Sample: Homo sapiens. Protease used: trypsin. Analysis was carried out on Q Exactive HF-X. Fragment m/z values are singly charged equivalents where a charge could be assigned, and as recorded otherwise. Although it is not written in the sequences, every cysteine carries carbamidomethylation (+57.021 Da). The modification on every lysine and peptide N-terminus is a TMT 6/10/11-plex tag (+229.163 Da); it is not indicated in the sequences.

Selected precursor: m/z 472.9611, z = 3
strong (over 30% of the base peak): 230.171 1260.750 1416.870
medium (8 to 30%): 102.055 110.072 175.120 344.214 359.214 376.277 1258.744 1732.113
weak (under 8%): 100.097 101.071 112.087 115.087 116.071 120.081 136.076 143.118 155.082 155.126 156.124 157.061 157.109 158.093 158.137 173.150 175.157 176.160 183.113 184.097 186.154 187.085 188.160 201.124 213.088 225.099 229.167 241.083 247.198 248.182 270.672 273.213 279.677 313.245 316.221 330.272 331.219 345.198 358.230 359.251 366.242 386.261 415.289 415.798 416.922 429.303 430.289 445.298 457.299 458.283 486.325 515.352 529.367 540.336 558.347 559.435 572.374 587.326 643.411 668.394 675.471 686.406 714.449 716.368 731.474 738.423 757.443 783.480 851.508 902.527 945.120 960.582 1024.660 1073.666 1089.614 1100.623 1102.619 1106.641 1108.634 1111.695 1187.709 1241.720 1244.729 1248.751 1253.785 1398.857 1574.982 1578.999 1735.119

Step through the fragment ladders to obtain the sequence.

Charge 3+ and m/z 472.9611 put the neutral mass of the precursor at 1415.861 Da.

For the y series, read from the C-terminus and start from water plus a proton (19.018):
y1 175.120: +156.102 = R
y? 731.474: +556.354 = an unassigned stretch
y? 960.582: +229.108 = a mass that would fit Q + T
y? 1073.666: +113.084 = L/I
MH+ exceeds the last y ion by 343.20, corresponding to N with the terminal +229.16

b-ion ladder, read starting at the N-terminus, from a single proton (1.007):
b1 344.214: +343.207 = N with the terminal +229.16
b2 457.299: +113.085 = L/I
b3 558.347: +101.048 = T
b4 686.406: +128.059 = Q
b5 757.443: +71.037 = A

Between the cleavages of b 757.443 and y 175.120, by the precursor mass: 485.31 = a mass that would fit K(+229.16) + Q

From these steps alone: NLTQA<485.31>R. L stands for leucine or isoleucine, which have the same mass.

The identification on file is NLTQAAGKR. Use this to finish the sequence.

The gap of 485.31 is AGK(tmt), calculated 485.316.
Its calculated mass is 1415.861 Da, and the precursor gives 1415.861.

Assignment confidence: 99%
Interpreted peaks: p at 1416.870 | tag ion at 230.171 | y1 at 175.120 | b1 at 344.214 | b2 at 457.299 | Q immonium at 101.071 | y3-NH3 at 572.374 | b3 at 558.347 | b4 at 686.406 | y8 at 1073.666 | a2 at 429.303 | R-NH3 immonium at 112.087 | y4-NH3 at 643.411 | b4-H2O at 668.394 | y1-NH3 at 158.093 | y5-NH3 at 714.449 | b3-H2O at 540.336 | y7 at 960.582 | a1 at 316.221 | b5 at 757.443 | y5++ at 366.242 | y2-NH3 at 515.352 | y1-H2O at 157.109 | y5 at 731.474